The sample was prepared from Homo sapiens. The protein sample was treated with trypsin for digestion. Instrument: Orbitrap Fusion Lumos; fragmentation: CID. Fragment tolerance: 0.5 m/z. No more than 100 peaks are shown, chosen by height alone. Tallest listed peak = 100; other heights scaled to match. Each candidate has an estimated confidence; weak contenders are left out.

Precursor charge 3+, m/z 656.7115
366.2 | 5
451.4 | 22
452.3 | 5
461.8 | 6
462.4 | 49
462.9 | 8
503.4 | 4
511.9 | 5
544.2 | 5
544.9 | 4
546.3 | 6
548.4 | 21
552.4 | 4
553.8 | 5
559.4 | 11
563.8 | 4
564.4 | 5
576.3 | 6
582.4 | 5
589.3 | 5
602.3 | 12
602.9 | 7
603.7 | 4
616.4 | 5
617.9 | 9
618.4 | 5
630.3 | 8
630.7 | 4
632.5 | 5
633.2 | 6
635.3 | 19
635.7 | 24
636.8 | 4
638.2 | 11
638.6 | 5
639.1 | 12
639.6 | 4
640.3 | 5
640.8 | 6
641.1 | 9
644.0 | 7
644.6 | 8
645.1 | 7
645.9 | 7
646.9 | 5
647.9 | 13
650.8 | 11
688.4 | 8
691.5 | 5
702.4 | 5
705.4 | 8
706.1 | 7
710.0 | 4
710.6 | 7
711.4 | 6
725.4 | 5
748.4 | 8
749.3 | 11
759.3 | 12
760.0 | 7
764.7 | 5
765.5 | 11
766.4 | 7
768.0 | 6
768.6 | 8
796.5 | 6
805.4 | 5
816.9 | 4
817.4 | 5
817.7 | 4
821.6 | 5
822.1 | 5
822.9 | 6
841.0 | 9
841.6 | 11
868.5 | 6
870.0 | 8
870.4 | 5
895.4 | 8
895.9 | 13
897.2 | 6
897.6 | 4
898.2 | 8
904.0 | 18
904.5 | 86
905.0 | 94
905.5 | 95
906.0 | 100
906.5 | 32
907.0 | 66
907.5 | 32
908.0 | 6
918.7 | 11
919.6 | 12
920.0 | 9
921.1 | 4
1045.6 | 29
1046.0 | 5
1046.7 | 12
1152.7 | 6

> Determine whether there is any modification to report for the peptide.
Yes, specifically a TMTpro tag on the N-terminus and a TMTpro tag on K1.

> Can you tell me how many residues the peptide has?
The peptide is 12 residues long.

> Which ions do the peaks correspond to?
559.4 = y5, 688.4 = y6 +E, 817.4 = y7 +E, 1045.6 = y9 +VE, 462.4 = b3^2 +(+304.21)-K(+304.21)AD, 641.1 = b6^2 +VEE, 705.4 = b7^2 +E, 749.3 = b8^2 +S, 841.0 = b10^2 +LA, 905.5 = b3-H2O, 650.8 = prec-H2O^3

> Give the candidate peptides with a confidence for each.
(+304.21)-K(+304.21)ADVEEESLALR
How sure: firm
Lower-ranked matches: none